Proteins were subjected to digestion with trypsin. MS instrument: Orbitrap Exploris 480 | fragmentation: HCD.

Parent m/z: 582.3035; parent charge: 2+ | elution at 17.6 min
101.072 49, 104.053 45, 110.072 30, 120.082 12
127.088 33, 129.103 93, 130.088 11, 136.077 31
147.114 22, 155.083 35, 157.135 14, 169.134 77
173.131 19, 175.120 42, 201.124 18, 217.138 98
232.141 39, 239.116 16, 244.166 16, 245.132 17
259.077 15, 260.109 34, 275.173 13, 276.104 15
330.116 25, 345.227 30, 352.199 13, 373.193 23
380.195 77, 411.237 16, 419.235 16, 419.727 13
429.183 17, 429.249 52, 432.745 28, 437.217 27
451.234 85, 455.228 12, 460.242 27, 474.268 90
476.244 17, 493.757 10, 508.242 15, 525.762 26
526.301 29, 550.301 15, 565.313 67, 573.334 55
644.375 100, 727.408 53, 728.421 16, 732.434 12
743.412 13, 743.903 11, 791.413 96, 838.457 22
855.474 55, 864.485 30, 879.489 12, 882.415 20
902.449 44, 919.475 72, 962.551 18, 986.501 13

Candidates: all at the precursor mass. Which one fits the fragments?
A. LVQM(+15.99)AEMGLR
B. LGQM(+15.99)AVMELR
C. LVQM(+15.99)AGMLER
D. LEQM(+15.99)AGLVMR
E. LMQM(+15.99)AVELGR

E: LMQM(+15.99)AVELGR. Totals of matched b and y ions: 3 for A, 2 for B, 2 for C, 2 for D and 12 for E.

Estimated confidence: firm
Peaks accounted for: 101.072 Q immonium; 104.053 M immonium; 175.120 y1; 217.138 a2; 232.141 y2; 245.132 b2; 260.109 int(MQ); 276.104 int(QM(+15.99)); 345.227 y3; 373.193 b3; 451.234 y8-H2O++; 460.242 y8++; 474.268 y4; 493.757 y9-CH4SO++; 525.762 y9++; 550.301 parent-CH4SO++; 573.334 y5; 644.375 y6; 791.413 y7; 855.474 y8-CH4SO; 902.449 y8-NH3; 919.475 y8